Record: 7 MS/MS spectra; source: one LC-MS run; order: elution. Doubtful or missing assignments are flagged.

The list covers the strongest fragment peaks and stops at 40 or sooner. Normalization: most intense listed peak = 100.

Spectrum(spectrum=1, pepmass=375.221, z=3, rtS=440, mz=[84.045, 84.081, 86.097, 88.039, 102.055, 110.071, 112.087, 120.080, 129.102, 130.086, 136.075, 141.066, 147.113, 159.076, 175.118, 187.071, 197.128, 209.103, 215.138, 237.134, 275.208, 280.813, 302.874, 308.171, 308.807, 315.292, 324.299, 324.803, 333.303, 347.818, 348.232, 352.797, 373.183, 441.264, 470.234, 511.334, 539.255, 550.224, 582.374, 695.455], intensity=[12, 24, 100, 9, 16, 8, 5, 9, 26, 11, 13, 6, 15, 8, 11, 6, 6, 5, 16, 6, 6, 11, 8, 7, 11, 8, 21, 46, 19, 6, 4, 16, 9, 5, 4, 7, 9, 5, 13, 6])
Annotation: 147.113 (y1); 275.208 (y2); 511.334 (y4); 582.374 (y5); 695.455 (y6); 348.232 (y6++); 441.264 (y8++); 129.102 (y1-H2O); 130.086 (y1-NH3); 215.138 (a2); 308.171 (int AHV); 84.045 (E-H2O immonium); 84.081 (K-NH3 immonium); 86.097 (L/I immonium); 102.055 (E immonium); 110.071 (H immonium)
Best match: LQ(+0.98)GEIAHVKK
Confidence: 98%
Runners-up: -

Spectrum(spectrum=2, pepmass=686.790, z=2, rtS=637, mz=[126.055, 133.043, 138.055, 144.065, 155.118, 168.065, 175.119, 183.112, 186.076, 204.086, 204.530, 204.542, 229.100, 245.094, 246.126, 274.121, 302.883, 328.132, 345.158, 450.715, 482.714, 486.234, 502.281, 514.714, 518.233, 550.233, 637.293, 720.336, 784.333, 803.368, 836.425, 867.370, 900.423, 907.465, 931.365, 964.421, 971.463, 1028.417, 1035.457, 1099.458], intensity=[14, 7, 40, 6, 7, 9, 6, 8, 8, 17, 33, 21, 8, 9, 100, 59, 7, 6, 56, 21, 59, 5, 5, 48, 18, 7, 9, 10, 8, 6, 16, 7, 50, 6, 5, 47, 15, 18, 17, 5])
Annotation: 175.119 (y1); 637.293 (y5); 931.365 (y7); 1028.417 (y8); 514.714 (y8++); 1099.458 (y9); 550.233 (y9++); 274.121 (b2); 345.158 (b3); 867.370 (y7-CH4SO); 964.421 (y8-CH4SO); 482.714 (y8-CH4SO++); 1035.457 (y9-CH4SO); 518.233 (y9-CH4SO++); 133.043 (a1); 246.126 (a2)
Best match: C(+57.02)LAPM(+31.99)MSEVM(+15.99)R
Confidence: 50%
Runners-up: C(+57.02)LAPMM(+31.99)SEVM(+15.99)R, probability 35%; other, probability 15%
The doubt is over which residue is modified.

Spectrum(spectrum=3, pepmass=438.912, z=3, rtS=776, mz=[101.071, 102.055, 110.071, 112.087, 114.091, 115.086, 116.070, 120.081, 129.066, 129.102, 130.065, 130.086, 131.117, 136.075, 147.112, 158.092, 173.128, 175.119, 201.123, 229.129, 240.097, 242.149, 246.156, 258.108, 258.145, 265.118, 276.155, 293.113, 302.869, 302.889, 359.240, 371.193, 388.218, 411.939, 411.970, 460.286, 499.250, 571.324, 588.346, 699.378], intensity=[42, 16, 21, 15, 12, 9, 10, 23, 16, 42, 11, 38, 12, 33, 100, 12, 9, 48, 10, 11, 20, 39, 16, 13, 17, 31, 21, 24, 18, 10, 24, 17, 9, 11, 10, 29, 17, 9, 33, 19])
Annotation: 175.119 (y1); 246.156 (y2); 359.240 (y3); 460.286 (y4); 588.346 (y5); 242.149 (b2); 371.193 (b3); 499.250 (b4); 158.092 (y1-NH3); 229.129 (y2-NH3); 571.324 (y5-NH3); 699.378 (y6-NH3); 101.071 (Q immonium); 102.055 (E immonium); 112.087 (R-NH3 immonium)
Best match: IQEQVQQTLAR selected as M+1
Confidence: 99%
Runners-up: -

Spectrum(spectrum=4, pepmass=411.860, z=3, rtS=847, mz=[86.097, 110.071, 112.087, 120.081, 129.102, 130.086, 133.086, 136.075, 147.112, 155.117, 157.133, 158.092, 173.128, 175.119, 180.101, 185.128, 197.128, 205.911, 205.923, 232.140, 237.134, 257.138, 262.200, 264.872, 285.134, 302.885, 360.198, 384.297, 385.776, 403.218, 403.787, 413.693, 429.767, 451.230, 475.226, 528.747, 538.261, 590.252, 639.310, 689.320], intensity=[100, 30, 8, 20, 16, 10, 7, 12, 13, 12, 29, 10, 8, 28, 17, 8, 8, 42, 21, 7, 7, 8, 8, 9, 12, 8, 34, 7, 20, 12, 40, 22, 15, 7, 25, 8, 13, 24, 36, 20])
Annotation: 175.119 (y1); 232.140 (y2); 360.198 (y4); 475.226 (y5); 590.252 (y6); 689.320 (y7); 413.693 (y8++); 158.092 (y1-NH3); 197.128 (b2-CH4SO); 237.134 (int HV); 257.138 (int FH-CO); 285.134 (int FH); 86.097 (L/I immonium); 110.071 (H immonium); 112.087 (R-NH3 immonium); 120.081 (F immonium)
Best match: LM(+15.99)FHVDN(+0.98)GAGR
Confidence: 99%
Runners-up: -

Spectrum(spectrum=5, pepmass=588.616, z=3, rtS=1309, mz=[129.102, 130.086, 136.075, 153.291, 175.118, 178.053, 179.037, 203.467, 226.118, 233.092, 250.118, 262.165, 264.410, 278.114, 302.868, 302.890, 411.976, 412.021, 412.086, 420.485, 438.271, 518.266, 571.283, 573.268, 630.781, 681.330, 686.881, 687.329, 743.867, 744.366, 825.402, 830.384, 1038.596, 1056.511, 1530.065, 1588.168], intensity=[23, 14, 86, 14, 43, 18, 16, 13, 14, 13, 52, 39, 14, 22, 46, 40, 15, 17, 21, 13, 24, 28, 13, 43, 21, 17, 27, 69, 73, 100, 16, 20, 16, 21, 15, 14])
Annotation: 175.118 (y1); 518.266 (y5); 681.330 (y6); 630.781 (y11++); 687.329 (y12++); 743.867 (y13++); 825.402 (y14++); 278.114 (b2); 250.118 (a2); 136.075 (Y immonium); 744.366 (y13++ iso1)
Best match: NYILDQTNVYGSAQR with a sodium ion in place of a proton (+21.982 Da) (unlocalised)
Confidence: 90%
Runners-up: -

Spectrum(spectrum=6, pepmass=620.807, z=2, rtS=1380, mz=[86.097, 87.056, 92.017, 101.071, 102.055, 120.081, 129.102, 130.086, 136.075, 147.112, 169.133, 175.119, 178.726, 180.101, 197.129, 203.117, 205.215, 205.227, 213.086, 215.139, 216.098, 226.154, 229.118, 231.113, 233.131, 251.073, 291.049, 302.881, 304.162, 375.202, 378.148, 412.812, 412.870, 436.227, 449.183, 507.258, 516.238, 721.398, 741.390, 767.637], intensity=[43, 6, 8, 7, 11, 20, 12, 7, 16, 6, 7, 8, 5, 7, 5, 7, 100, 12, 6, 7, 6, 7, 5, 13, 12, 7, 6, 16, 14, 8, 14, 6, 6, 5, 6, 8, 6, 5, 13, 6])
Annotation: 147.112 (y1); 436.227 (y4); 507.258 (y5); 721.398 (y7); 231.113 (b2); 378.148 (b3); 449.183 (b4); 129.102 (y1-H2O); 130.086 (y1-NH3); 741.390 (b8-CH4SO); 203.117 (a2); 86.097 (L/I immonium); 120.081 (F immonium)
Best match: (+26.02)-FGM(+15.99)AATLAGTMK
Confidence: 85%
Runners-up: other, probability 15%

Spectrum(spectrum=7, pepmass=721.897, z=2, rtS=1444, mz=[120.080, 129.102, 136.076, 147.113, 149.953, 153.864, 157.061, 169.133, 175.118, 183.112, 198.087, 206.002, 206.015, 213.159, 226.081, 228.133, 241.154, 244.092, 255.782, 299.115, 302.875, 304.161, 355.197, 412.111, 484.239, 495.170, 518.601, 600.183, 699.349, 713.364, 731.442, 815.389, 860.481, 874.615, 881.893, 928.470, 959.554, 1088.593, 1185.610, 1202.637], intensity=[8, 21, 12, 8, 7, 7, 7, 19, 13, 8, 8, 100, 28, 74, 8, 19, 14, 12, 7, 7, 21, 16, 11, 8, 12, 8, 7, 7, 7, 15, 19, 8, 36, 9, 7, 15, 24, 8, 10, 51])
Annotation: 175.118 (y1); 731.442 (y6); 860.481 (y7); 959.554 (y8); 1088.593 (y9); 1202.637 (y10); 241.154 (b2); 355.197 (b3); 484.239 (b4); 1185.610 (y10-NH3); 213.159 (a2)
Best match: (+26.02)-TINEVETQILTR
Confidence: 55%
Runners-up: other, probability 45%

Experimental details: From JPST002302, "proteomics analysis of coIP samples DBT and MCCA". Organism of origin: Mus musculus. Recorded for this sample: treatment: IgG control pull-down. Enzyme: trypsin. The instrument in this experiment was Q Exactive; ions were fragmented by HCD.